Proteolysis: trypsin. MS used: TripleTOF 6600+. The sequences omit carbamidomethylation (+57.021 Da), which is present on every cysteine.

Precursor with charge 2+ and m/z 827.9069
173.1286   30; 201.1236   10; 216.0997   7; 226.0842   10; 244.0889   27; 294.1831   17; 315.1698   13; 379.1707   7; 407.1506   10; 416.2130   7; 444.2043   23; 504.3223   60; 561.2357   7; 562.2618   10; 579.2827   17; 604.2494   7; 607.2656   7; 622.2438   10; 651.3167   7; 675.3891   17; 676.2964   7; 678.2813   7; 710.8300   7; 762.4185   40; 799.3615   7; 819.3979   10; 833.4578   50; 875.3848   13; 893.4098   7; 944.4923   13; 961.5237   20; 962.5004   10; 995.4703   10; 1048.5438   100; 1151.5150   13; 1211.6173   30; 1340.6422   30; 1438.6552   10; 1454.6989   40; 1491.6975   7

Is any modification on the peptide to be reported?
None to report.

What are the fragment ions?
173.1286 a2, 201.1236 b2, 216.0997 int(SQ), 294.1831 y2, 315.1698 b3, 444.2043 b4, 504.3223 y4, 579.2827 a5, 607.2656 b5, 675.3891 y6, 676.2964 b6-18, 762.4185 y7, 819.3979 parent-17(2+), 833.4578 y8, 875.3848 b8-18, 893.4098 b8, 944.4923 y9-17, 961.5237 y9, 1048.5438 y10, 1151.5150 b11, 1211.6173 y11, 1340.6422 y12, 1454.6989 y13, 1491.6975 b14-17

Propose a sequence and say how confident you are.
1. TVNEYSQASGNPLFK (99%)

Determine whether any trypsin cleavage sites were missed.
Zero.

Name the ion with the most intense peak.
m/z 1048.5438 = y10; the last 10 residues (SQASGNPLFK), charge 1+.